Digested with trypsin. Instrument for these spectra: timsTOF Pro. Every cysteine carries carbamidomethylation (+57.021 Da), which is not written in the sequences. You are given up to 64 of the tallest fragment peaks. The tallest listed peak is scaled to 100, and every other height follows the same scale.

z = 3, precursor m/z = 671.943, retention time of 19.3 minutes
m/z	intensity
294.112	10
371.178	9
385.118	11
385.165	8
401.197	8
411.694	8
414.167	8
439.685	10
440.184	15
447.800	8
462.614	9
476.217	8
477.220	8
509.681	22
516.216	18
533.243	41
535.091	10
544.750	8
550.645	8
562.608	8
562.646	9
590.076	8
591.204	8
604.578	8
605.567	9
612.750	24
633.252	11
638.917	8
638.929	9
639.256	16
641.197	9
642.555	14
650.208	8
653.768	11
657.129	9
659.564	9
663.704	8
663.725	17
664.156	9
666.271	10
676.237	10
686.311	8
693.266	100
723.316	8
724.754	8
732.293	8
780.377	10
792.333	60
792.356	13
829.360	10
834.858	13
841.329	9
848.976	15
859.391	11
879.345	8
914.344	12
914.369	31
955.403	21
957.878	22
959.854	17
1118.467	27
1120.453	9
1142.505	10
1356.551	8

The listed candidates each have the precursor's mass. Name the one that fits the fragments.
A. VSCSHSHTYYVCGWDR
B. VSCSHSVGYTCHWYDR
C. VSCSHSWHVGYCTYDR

A. Matched b and y fragment ions: 8 for A, 2 for B and 2 for C.

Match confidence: very high, 99%
Annotation:
y3	476.22
y4	533.24
y5	693.27
y6	792.36
y7	955.40
y8	1118.47
y10	1356.55
y14 2+	914.37
y15 2+	957.88
y4-NH3	516.22
y5-NH3	676.24
b8-H2O 2+	439.69
b12-H2O 2+	732.29
precursor-NH3 3+	666.27